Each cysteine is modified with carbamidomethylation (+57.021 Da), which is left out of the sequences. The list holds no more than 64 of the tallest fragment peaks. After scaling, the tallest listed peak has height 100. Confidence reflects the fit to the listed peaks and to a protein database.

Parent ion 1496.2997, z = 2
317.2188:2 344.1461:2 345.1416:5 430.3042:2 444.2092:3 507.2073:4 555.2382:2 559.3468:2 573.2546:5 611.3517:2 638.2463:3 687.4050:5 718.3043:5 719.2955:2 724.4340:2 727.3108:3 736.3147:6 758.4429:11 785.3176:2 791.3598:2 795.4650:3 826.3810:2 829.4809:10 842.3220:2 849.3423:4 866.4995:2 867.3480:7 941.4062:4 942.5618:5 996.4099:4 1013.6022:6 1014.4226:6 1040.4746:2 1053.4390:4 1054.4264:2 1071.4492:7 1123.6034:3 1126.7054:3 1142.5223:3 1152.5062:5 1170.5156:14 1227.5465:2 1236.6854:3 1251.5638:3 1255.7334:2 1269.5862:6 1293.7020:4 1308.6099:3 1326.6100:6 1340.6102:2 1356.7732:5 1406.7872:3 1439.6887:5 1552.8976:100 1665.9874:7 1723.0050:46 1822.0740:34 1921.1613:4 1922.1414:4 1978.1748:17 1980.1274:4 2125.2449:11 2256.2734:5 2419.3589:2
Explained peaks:
y3 +GIK 317.2188
y4 +L 430.3042
y5 +E 559.3468
y6 +Q 687.4050
y7 +A 758.4429
y8 +A 829.4809
y9 +L 942.5618
y10 +A 1013.6022
y12 +EI 1255.7334
y13 +T 1356.7732
y15 +PV 1552.8976
y16 +I 1665.9874
y17 +G 1723.0050
y18 +V 1822.0740
y19 +V 1921.1613
y20 +G 1978.1748
y21 +F 2125.2449
y22 +M 2256.2734
y23 +Y 2419.3589
b3 +TQD 345.1416
b4 +V 444.2092
b5 +E 573.2546
b6 +Y 736.3147
b7 +M 867.3480
b8 +F 1014.4226
b9 +G 1071.4492
b10 +V 1170.5156
b11 +V 1269.5862
b12 +G 1326.6100
b13 +I 1439.6887
b5-H2O 555.2382
b6-H2O 718.3043
b6-NH3 719.2955
b7-H2O 849.3423
b8-H2O 996.4099
b9-H2O 1053.4390
b9-NH3 1054.4264
b10-H2O 1152.5062
b11-H2O 1251.5638
b12-H2O 1308.6099
a10 1142.5223
int(DVE) 344.1461
int(DVEY) 507.2073
Peptide matches:
* TQDVEYMFGVVGIPVTEIALAAQELGIK (99%)
Mods: none
Error: +5.8 ppm
Intensity explained: 87%
Cleavages seen: 21 of 27
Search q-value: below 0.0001
Neutral mass: 2990.585 Da
Residues the ladder does not order: T1-D3, P14-V15, E17-I18, G26-K28

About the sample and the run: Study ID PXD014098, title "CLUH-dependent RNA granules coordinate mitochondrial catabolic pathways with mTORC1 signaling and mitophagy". Sample organism: Mus musculus. Sample details: material: primary hepatocytes; genotype: liver-specific Cluh knockout. Digestion protease: trypsin. MS2 spectra: HCD, acquired on Q Exactive.